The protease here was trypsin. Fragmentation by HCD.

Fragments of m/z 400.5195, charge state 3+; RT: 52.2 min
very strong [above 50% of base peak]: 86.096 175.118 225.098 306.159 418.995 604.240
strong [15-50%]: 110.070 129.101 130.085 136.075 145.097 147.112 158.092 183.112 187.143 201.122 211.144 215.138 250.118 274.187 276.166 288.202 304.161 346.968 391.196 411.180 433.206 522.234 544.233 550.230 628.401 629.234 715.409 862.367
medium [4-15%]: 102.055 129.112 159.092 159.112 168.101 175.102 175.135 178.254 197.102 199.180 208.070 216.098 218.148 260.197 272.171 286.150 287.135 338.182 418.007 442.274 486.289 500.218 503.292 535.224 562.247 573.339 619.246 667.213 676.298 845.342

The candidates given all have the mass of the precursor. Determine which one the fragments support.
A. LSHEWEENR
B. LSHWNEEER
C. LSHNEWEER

The answer is LSHWNEEER, option B.

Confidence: 99%
Peak identities: 175.118 is y1; 304.161 is y2; 433.206 is y3; 562.247 is y4; 676.298 is y5; 862.367 is y6; 500.218 is y7^2; 201.122 is b2; 338.182 is b3; 158.092 is y1-NH3; 286.150 is y2-H2O; 287.135 is y2-NH3; 544.233 is y4-H2O; 845.342 is y6-NH3; 535.224 is y8-NH3^2; 183.112 is b2-H2O; 411.180 is internal SHW; 86.096 is immonium L/I; 102.055 is immonium E; 110.070 is immonium H; 159.092 is immonium W